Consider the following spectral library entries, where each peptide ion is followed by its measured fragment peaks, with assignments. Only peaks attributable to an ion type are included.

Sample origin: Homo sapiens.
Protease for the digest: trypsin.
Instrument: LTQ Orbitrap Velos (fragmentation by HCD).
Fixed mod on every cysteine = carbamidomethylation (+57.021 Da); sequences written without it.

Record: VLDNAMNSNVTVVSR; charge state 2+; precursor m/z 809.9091
185.164 / 5624 a2
213.159 / 2464 b2
230.076 / 2571 int DN
262.151 / 3215 y2
361.219 / 5185 y3
561.336 / 2732 y5
861.475 / 4970 y8
975.517 / 8612 y9
1106.561 / 9999 y10
1177.593 / 3520 y11
1406.657 / 2925 y13
P(correct): 99%

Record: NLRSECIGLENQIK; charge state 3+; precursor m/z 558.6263
101.071 / 705 Q immonium
102.055 / 911 E immonium
129.102 / 9999 y1-H2O
130.086 / 848 y1-NH3
133.043 / 753 C(cam) immonium
147.112 / 766 y1
200.139 / 684 a2
242.185 / 1017 y2-H2O
502.297 / 805 y4
600.309 / 1315 b5
631.338 / 1160 y5
760.336 / 2302 b6
801.447 / 2561 y7
930.443 / 915 b8
P(correct): 99%